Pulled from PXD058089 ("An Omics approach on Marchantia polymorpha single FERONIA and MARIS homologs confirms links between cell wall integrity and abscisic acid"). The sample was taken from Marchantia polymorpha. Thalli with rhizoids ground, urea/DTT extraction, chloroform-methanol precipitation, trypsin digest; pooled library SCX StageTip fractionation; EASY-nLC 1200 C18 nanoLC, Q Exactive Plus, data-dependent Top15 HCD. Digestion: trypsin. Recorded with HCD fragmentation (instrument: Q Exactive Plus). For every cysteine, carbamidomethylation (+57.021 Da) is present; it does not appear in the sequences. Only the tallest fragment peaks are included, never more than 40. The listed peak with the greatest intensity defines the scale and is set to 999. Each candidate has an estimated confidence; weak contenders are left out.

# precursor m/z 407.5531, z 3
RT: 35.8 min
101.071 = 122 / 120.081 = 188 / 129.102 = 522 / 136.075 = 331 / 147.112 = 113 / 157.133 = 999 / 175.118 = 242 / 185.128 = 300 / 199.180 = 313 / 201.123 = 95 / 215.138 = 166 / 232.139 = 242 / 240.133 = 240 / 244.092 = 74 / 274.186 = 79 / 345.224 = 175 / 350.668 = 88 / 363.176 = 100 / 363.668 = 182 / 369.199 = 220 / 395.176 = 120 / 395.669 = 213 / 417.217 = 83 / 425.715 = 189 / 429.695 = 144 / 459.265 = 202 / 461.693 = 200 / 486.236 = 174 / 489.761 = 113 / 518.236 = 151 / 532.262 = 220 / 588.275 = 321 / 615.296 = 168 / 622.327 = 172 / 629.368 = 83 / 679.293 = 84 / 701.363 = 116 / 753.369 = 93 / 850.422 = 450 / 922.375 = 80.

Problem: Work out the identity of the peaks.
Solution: 175.12 = y1, 274.19 = y2, 345.22 = y3, 459.27 = y4, 622.33 = y5, 753.37 = y6, 850.42 = y7, 425.72 = y7^2, 489.76 = y8^2, 215.14 = a2, 486.24 = EKPM internal, 136.08 = imm Y

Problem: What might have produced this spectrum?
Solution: {"LEKPMYNAVR": "99%"}

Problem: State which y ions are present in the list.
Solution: y1, y2, y3, y4, y5, y6, y7 and y8.